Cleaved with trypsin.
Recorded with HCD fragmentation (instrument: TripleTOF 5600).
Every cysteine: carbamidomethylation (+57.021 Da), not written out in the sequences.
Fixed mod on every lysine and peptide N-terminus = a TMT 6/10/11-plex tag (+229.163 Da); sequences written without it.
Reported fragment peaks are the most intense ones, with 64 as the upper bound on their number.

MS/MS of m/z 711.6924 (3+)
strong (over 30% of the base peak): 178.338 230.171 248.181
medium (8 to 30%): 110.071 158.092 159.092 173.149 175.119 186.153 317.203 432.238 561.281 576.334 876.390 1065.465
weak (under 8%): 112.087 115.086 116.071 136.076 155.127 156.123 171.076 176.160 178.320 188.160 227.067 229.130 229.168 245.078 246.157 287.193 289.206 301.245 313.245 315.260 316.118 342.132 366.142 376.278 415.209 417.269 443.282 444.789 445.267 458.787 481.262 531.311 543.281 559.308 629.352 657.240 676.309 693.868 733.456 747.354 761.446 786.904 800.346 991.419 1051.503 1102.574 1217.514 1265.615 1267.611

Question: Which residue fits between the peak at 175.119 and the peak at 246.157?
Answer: It works out to 71.038, which fits alanine (A) (residue mass 71.037).

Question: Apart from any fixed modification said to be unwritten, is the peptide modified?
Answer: None.

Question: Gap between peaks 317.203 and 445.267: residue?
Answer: A difference of 128.064 is observed; it matches glutamine (Q), residue mass 128.059.

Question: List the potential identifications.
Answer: SQNKPEDEADEWAR
Chance of being right: 0.99

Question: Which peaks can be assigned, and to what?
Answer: 112.09 is Imm-R-NH3, 158.09 is y1-NH3, 159.09 is Imm-W, 175.12 is y1, 229.13 is y2-NH3, 230.17 is intact tag, 246.16 is y2, 289.21 is a1, 316.12 is internal-DEA, 317.20 is b1, 342.13 is internal-PED, 415.21 is y3-NH3, 417.27 is a2, 432.24 is y3, 445.27 is b2, 458.79 is b4^2, 531.31 is a3, 559.31 is b3, 561.28 is y4, 629.35 is b7^2, 657.24 is internal-PEDEAD, 676.31 is y5, 693.87 is b8^2, 747.35 is y6, 786.90 is b10^2, 876.39 is y7, 991.42 is y8, 1217.51 is y10

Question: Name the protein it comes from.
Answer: LIM domain-binding protein 3 (LDB3, O75112), residues 252 to 265.

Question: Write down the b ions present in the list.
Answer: b1, b2, b3, b4, b7, b8 and b10.

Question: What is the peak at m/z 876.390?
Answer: Ion: y7. m/z: 876.390. Corresponds to the last 7 residues (EADEWAR), charge 1+.